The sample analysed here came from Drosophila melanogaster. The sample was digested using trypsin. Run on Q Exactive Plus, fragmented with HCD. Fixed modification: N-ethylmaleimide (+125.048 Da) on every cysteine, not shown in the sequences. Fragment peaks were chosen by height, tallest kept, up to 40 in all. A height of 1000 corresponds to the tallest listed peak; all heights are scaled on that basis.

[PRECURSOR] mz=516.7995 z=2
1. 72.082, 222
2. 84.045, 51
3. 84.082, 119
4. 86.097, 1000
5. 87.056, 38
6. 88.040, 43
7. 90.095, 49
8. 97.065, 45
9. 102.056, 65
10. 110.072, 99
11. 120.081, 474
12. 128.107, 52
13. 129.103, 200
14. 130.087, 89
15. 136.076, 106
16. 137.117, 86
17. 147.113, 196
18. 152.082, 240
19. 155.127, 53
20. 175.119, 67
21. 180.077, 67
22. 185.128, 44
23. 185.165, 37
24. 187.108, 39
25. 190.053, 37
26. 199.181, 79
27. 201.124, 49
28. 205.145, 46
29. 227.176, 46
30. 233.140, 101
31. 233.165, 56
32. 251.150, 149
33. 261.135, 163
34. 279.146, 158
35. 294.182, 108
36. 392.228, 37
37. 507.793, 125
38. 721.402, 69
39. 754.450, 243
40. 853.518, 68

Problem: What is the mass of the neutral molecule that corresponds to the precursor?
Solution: Mass (neutral) 1031.584 Da, computed as (m/z − 1.00728) × 2.

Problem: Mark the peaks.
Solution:
147.113,y1 +K
294.182,y2 +F
754.450,y6
853.518,y7 +V
180.077,b1 +(ac)-H
279.146,b2 +V
392.228,b3 +L
129.103,y1-H2O
130.087,y1-NH3
261.135,b2-H2O
721.402,b6-H2O
152.082,a1
251.150,a2
507.793,p-H2O^2+
201.124,int(SL)
72.082,imm. V
84.082,imm. K-NH3
86.097,imm. L/I
110.072,imm. H
120.081,imm. F

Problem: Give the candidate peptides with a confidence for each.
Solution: (ac)-HVLFSLFK
Match confidence: fairly confident

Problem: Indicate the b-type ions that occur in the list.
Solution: b1, b2 and b3.

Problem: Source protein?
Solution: Tyrosine--tRNA ligase (TyrRS, Q9VV60), residues 265 to 272.